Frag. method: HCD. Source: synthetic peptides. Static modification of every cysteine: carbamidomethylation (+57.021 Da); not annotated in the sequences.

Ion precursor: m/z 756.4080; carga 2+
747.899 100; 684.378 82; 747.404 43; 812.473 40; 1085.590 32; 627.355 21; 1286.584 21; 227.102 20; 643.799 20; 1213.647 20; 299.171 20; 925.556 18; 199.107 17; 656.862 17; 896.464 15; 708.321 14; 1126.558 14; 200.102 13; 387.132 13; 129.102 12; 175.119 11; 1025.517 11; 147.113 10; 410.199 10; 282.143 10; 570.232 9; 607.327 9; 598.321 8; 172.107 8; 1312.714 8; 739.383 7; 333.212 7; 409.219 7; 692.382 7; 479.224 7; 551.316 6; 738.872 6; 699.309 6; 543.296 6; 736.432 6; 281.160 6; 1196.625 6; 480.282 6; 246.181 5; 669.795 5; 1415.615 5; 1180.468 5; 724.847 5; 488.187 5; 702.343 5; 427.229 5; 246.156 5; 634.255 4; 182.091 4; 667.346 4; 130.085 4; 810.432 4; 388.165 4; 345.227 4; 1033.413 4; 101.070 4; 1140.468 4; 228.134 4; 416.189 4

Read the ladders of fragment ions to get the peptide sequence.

Precursor record: m/z 756.4080 | charge 2+ | neutral mass 1510.801 Da.

The y ladder begins at 19.018 (water plus a proton) and is read from the C-terminus:
y1 175.119: +156.101 = R
y2 246.156: +71.037 = A
y3 345.227: +99.071 = V
y? 627.355: +282.128 = a gap of unknown composition
y? 684.378: +57.023 = G
y? 812.473: +128.095 = K
y? 925.556: +113.083 = L/I
y? 1085.590: +160.034 = C(+57.02)
y? 1213.647: +128.057 = Q
y? 1312.714: +99.067 = V
MH+ exceeds the last y ion by 199.09, corresponding to a gap, perhaps A + Q

Here is the b series, read from the N-terminus and starting from a proton (1.007):
b2 200.102: +199.095 = a gap, perhaps A + Q
b3 299.171: +99.069 = V
b4 427.229: +128.058 = Q

Putting the steps together: <199.095>VQCLKG<282.128>VAR. This is not a full sequence. Any L could be I.

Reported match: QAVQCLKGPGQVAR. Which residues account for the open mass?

199.095: QA, 199.096 by calculation
282.128: PGQ, 282.133 by calculation
Its calculated mass is 1510.804 Da, and the precursor gives 1510.801.

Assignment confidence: 99%
Peaks accounted for: 747.899 = precursor-NH3^2+; 684.378 = y7; 747.404 = precursor-H2O^2+; 812.473 = y8; 1085.590 = y10; 627.355 = y6; 1213.647 = y11; 299.171 = b3; 925.556 = y9; 656.862 = y12^2+; 200.102 = b2; 175.119 = y1; 410.199 = b4-NH3; 282.143 = b3-NH3; 570.232 = b5-NH3; 607.327 = y11^2+; 172.107 = a2; 1312.714 = y12; 409.219 = b4-H2O; 692.382 = y13^2+; 543.296 = y10^2+; 281.160 = b3-H2O; 1196.625 = y11-NH3; 427.229 = b4; 246.156 = y2; 182.091 = b2-H2O; 667.346 = y7-NH3; 810.432 = b7-H2O; 388.165 = int VQC; 345.227 = y3; 101.070 = a1; 228.134 = int VQ